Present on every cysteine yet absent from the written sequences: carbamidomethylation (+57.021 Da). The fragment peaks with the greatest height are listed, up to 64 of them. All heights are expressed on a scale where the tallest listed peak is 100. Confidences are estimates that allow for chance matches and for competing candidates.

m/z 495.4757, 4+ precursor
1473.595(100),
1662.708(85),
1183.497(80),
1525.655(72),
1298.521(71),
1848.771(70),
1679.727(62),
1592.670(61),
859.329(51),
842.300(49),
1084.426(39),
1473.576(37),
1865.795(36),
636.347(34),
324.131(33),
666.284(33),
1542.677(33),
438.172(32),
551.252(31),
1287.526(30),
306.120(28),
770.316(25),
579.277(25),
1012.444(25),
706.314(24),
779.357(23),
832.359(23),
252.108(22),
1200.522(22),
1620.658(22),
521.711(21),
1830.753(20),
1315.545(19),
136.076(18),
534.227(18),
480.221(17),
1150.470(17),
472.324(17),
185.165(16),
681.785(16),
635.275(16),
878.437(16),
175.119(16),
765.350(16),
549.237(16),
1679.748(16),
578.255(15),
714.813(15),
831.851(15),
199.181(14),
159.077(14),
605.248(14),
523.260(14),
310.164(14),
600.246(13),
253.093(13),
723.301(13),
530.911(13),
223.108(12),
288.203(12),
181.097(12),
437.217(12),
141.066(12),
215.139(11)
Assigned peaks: -
Leading candidate: not identified
Measured neutral mass: 1977.874 Da

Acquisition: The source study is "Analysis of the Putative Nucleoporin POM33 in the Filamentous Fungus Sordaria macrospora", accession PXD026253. Species of origin: Sordaria macrospora. The sample: material: mycelium; medium: biomalt maize medium (BMM), liquid; time: 3 days growth; extract: anti-TagRFP-T pulldown, in-gel tryptic digest. Digestion protease: trypsin. Instrument | Q Exactive HF. Where isotope peaks gave a fragment's charge, it was converted to its singly charged m/z.